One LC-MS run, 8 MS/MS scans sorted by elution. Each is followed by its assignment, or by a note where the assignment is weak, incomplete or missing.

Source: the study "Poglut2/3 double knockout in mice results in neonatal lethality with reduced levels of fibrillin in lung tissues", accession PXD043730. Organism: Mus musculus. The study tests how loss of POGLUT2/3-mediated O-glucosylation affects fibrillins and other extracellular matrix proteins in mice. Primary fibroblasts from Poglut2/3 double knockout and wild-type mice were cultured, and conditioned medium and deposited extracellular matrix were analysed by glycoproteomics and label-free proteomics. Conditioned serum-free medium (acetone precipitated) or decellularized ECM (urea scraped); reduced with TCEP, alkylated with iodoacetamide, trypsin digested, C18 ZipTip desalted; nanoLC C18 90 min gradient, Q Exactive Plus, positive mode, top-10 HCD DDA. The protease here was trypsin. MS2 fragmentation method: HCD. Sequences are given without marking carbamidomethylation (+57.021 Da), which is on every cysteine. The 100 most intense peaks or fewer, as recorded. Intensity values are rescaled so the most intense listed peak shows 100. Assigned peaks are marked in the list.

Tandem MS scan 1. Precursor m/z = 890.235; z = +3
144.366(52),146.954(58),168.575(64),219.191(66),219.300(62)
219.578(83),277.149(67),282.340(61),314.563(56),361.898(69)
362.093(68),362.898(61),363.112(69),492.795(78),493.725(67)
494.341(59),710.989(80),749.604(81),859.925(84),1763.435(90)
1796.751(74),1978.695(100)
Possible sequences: no confident match

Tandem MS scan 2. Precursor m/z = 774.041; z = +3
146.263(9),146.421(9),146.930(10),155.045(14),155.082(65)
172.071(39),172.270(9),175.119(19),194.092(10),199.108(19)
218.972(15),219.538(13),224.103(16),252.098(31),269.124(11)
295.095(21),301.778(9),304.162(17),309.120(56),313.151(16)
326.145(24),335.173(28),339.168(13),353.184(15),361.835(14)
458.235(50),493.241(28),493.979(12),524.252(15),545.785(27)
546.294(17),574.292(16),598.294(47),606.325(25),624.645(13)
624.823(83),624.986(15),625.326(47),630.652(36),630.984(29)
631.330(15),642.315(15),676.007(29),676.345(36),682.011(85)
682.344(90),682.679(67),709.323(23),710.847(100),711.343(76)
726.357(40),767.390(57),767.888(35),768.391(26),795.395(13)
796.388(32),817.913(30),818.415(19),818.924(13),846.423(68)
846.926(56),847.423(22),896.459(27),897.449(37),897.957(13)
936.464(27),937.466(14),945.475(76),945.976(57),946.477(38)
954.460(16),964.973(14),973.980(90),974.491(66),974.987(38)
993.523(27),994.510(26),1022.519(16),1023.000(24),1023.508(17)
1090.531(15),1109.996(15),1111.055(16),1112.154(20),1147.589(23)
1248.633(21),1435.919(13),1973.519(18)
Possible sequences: none found

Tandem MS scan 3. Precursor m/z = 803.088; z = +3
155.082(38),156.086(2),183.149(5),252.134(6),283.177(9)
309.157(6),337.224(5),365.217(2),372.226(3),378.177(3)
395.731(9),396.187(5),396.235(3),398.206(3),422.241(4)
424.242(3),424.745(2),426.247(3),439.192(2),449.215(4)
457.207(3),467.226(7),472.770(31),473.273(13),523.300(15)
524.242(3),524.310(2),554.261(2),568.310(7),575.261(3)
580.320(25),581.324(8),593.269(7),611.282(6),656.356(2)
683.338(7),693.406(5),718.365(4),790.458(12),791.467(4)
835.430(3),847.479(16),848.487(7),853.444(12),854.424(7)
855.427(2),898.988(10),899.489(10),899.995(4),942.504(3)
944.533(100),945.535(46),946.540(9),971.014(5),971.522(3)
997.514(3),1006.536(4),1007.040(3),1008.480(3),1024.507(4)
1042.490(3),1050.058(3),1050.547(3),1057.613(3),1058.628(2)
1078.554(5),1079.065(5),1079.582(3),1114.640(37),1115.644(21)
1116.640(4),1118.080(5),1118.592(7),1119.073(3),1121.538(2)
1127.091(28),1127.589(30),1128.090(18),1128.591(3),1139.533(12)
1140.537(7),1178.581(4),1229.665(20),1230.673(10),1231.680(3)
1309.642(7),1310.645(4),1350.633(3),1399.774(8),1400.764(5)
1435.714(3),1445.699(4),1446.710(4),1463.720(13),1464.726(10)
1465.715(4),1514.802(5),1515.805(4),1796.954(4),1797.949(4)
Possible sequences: not identified

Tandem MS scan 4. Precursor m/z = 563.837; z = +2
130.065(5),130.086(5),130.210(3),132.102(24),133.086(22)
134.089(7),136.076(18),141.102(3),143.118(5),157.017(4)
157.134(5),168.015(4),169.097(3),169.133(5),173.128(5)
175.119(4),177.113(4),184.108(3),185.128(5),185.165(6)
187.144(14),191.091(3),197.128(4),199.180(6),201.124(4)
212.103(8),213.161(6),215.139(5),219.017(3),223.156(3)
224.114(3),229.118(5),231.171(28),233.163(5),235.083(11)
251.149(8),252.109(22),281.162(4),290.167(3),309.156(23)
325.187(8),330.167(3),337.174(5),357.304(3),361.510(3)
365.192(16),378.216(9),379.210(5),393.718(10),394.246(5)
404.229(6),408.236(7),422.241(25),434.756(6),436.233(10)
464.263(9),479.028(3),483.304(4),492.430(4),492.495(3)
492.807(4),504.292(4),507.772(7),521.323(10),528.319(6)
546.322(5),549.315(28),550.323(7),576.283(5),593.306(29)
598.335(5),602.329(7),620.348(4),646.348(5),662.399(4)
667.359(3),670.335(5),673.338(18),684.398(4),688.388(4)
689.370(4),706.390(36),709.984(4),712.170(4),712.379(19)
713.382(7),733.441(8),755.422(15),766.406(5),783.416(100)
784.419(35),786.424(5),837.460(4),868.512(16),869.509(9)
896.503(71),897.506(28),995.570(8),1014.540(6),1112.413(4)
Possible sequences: none found

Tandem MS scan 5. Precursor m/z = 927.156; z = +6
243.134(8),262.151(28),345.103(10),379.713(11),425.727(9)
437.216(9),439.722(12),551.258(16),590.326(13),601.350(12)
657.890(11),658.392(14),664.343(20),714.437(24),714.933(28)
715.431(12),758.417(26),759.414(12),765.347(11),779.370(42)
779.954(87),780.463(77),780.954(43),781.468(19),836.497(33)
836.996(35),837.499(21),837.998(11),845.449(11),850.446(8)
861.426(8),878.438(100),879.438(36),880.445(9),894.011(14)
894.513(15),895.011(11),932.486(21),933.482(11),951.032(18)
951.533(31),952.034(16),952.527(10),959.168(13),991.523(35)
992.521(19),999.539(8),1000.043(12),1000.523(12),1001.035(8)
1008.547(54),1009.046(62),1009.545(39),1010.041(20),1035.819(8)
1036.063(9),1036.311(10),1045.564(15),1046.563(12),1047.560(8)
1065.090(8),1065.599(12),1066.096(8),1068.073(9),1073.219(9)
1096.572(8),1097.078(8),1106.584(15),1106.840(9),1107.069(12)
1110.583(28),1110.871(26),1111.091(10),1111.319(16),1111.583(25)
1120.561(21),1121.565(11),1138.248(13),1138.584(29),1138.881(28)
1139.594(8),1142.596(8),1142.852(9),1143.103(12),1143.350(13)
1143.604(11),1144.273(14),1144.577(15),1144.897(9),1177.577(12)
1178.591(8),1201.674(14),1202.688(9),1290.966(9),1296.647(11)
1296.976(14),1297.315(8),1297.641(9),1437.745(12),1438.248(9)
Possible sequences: not identified

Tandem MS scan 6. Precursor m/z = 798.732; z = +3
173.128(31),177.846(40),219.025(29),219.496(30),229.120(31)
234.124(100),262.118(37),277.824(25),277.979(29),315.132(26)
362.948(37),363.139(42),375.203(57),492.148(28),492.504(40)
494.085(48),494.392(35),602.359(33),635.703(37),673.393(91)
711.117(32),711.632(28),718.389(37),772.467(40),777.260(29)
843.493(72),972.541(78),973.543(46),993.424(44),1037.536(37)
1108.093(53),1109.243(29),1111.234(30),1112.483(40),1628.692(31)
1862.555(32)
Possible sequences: not identified

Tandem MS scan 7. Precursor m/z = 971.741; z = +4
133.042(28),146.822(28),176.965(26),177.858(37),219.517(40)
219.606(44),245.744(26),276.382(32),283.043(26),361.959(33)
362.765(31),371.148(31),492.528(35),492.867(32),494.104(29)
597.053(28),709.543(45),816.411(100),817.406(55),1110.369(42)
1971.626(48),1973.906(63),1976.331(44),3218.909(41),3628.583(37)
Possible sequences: not identified

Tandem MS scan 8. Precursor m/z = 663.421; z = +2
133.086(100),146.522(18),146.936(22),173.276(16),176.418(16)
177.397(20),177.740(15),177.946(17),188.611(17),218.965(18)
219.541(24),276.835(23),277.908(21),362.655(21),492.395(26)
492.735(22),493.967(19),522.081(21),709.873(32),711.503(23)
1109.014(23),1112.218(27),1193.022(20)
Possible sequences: none found